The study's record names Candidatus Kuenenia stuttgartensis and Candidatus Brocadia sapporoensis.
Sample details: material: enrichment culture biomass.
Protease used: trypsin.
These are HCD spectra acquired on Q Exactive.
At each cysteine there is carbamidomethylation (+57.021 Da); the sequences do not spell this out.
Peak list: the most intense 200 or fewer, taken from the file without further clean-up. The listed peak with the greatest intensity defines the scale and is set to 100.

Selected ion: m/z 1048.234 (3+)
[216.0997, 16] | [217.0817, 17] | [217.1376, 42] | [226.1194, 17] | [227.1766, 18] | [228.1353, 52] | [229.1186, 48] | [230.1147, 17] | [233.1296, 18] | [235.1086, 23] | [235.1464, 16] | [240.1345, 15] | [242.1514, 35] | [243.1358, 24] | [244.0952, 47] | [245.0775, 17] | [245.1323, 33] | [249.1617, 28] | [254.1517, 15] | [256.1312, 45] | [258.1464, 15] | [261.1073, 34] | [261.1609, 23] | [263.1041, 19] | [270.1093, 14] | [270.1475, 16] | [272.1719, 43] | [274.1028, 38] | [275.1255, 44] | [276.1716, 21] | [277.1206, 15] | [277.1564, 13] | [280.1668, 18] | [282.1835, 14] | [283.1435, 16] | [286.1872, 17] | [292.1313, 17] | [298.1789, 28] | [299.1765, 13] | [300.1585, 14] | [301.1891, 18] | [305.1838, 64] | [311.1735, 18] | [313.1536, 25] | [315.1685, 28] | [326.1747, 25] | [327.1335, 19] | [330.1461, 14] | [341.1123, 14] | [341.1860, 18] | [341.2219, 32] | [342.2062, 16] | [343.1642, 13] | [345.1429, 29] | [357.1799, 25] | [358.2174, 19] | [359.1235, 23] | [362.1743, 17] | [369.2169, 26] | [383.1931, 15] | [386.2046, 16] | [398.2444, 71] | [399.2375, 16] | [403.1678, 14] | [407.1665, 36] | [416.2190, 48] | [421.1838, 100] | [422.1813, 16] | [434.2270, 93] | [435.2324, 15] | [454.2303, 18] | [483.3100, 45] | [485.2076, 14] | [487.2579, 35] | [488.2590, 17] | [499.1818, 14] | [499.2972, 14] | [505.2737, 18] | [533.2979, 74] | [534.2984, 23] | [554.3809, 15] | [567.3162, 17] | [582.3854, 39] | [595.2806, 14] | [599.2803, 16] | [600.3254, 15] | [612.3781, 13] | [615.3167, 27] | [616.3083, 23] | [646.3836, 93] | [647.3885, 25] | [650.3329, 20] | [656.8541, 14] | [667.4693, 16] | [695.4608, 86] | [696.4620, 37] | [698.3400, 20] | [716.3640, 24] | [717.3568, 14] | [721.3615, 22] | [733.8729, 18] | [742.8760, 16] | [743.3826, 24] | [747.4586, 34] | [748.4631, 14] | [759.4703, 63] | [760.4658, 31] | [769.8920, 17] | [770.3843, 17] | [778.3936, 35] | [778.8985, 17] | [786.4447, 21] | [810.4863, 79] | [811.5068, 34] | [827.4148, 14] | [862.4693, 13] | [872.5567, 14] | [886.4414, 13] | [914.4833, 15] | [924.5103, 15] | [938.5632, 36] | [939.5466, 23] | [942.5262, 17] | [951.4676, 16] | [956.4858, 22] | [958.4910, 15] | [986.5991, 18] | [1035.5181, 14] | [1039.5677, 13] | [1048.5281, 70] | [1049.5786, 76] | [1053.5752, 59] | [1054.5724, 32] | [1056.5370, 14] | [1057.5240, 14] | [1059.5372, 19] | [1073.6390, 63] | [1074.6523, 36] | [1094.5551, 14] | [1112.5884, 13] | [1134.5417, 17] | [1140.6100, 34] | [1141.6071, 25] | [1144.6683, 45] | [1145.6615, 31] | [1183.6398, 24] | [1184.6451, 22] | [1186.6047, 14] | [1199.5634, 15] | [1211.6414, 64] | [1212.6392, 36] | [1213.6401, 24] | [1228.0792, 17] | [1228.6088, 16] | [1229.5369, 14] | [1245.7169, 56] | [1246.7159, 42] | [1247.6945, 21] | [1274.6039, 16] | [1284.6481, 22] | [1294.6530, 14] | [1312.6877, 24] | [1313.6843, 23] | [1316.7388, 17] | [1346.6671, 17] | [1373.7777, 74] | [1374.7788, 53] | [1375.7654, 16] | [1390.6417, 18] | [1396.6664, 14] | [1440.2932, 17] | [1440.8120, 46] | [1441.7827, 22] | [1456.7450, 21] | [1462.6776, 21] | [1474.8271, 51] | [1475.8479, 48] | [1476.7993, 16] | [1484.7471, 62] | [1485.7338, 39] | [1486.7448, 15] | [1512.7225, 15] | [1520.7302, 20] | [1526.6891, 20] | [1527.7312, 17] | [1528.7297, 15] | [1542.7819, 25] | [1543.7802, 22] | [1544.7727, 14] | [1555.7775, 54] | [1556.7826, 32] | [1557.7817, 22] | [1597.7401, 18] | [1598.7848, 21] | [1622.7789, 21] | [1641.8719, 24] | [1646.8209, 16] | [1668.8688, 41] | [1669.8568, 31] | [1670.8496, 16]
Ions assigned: y3 = 305.1838, y4 = 434.2270, y5 = 533.2979, y6 = 646.3836, y7 = 759.4703, y8 = 872.5567, y9 = 986.5991, y10 = 1073.6390, y11 = 1144.6683, y12 = 1245.7169, y13 = 1316.7388, y14 = 1373.7777, y15 = 1474.8271, b4 = 483.3100, b5 = 582.3854, b6 = 695.4608, b7 = 810.4863, b8 = 938.5632, b9 = 1053.5752, b10 = 1140.6100, b11 = 1211.6414, b12 = 1312.6877, b12++ = 656.8541, b14 = 1484.7471, b14++ = 742.8760, b15 = 1555.7775, b15++ = 778.3936, b16 = 1668.8688, b21++ = 1035.5181, y4-H2O = 416.2190, y5-H2O++ = 258.1464, y23-NH3++ = 1094.5551, b14-H2O++ = 733.8729, b15-NH3++ = 769.8920, a5 = 554.3809, a6 = 667.4693, a14 = 1456.7450, int(DQ-CO) = 216.0997, int(II) = 227.1766, int(VQ) = 228.1353, int(ID) = 229.1186, int(ATG) = 230.1147, int(DQ) = 244.0952, int(DAL) = 300.1585, int(SNI) = 315.1685, int(QVI) = 341.2219, int(LVE) = 342.2062, int(ATGD) = 345.1429, int(IDQ) = 357.1799, int(DQD) = 359.1235, int(ASNI) = 386.2046, y4 M+1 = 435.2324, y5 M+1 = 534.2984, y6 M+1 = 647.3885, b6 M+1 = 696.4620, b14++ M+1 = 743.3826, b15++ M+1 = 778.8985, b9 M+1 = 1054.5724, b10 M+1 = 1141.6071, b11 M+1 = 1212.6392, b11 M+2 = 1213.6401, y12 M+1 = 1246.7159, b12 M+1 = 1313.6843, y14 M+1 = 1374.7788, b15 M+1 = 1556.7826, b15 M+2 = 1557.7817
Assignment: VRVQVIDQDSATGDALTGATASNIILVETGK (near certain)
Formula: C133H228N38O49
Intensity explained: 44%
Backbone bonds with an ion: 24 of 30
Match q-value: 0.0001
Protein's organism: Kuenenia stuttgartiensis
Precursor neutral mass: 3141.680 Da
Order not shown by the fragments: V1-Q4, G13-D14, T29-K31